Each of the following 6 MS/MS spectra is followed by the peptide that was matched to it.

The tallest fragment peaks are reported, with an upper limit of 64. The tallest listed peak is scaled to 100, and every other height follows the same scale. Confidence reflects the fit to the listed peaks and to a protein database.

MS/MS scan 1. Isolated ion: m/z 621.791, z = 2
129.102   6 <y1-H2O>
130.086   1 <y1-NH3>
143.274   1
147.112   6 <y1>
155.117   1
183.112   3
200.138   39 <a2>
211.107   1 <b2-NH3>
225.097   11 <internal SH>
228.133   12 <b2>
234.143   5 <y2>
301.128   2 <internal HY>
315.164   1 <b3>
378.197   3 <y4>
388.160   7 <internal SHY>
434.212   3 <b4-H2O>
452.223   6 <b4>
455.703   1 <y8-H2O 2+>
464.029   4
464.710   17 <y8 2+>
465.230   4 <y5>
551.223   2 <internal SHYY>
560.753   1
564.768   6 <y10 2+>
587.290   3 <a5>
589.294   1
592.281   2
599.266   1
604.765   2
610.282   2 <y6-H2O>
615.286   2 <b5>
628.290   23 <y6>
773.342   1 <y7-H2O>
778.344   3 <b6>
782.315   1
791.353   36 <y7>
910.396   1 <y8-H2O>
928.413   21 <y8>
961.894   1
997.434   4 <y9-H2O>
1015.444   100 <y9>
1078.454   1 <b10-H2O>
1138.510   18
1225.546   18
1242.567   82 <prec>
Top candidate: NISHYYSGSSK - very strong, 99%
Share of listed intensity explained: 88%; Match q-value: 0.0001; Organism: Arabidopsis thaliana

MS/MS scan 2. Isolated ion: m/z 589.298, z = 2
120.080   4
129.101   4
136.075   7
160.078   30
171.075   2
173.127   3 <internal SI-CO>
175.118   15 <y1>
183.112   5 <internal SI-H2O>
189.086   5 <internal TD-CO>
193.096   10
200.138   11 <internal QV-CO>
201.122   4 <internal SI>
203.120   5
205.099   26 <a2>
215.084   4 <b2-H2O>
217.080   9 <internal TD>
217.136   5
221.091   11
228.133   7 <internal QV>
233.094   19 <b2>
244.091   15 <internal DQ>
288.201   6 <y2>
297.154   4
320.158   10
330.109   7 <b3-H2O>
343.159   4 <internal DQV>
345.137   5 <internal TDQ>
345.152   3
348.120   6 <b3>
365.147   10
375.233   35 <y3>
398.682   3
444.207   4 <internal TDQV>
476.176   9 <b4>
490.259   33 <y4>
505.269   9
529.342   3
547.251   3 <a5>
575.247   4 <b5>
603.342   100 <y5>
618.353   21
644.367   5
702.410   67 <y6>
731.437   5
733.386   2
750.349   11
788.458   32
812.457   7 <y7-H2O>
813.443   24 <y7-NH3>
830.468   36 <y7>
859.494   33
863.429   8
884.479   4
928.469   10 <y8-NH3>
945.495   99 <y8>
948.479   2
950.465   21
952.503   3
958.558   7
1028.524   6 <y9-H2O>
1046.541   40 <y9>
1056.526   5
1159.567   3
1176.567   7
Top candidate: MTDQVLDSIR - very strong, 99%
Share of listed intensity explained: 68%; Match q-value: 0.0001

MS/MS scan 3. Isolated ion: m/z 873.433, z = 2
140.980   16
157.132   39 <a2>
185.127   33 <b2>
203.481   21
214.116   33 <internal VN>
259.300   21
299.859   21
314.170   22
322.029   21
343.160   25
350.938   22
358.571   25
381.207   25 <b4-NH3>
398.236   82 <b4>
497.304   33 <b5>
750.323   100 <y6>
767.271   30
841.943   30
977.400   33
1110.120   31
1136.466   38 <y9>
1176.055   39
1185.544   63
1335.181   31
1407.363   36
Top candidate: ALVNVLEEQPTEEM[Oxidation]K - strong, 90%
Share of listed intensity explained: 44%; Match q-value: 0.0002

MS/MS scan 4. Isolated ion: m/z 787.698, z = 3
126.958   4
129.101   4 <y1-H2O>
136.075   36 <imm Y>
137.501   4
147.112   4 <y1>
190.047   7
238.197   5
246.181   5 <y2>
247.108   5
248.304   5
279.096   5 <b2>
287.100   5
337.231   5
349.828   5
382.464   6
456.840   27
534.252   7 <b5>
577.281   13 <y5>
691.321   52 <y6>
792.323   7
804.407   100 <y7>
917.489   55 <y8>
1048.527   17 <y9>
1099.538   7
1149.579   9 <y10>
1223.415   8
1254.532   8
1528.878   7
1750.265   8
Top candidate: YDVGVEEAGEYTMILNSDEVK - very strong, 99%
Share of listed intensity explained: 71%; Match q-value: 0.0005

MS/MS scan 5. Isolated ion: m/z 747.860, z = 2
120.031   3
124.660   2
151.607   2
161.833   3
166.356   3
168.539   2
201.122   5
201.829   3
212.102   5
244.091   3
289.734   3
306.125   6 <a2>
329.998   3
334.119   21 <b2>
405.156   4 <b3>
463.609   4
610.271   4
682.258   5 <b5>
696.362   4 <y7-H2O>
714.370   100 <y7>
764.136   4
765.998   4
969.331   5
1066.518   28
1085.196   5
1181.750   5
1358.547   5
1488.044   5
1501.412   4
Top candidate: M[Oxidation]WANYVPPATNSK - strong, 90%
Share of listed intensity explained: 56%; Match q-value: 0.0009

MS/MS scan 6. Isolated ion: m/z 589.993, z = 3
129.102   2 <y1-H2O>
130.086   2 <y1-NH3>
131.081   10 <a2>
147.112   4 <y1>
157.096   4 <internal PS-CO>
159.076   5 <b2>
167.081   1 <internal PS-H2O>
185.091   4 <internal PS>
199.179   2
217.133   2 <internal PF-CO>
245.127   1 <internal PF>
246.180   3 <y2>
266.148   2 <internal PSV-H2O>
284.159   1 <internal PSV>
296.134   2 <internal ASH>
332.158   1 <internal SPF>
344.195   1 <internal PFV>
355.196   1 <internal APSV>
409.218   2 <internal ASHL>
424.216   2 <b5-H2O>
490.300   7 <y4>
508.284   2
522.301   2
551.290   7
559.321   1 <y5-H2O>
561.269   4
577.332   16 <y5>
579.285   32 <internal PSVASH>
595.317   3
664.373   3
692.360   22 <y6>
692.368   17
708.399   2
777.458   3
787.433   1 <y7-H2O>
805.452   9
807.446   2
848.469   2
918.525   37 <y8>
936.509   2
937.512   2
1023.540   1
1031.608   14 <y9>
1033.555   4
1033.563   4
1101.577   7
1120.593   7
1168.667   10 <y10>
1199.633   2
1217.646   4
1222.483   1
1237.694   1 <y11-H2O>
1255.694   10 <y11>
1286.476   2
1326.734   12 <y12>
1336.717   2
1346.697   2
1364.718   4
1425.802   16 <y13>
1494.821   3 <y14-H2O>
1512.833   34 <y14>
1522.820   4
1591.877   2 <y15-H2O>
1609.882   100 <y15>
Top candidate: SAPSVASHLLIDSPFVK - very strong, 99%
Share of listed intensity explained: 78%; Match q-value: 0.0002

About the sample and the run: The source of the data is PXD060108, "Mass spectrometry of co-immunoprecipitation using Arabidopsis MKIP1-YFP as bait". The material is from Arabidopsis thaliana. Proteolytic enzyme: trypsin. The measurements were made on Q Exactive. The peak lists were processed by MaxQuant, which moves fragments of known charge to their 1+ m/z.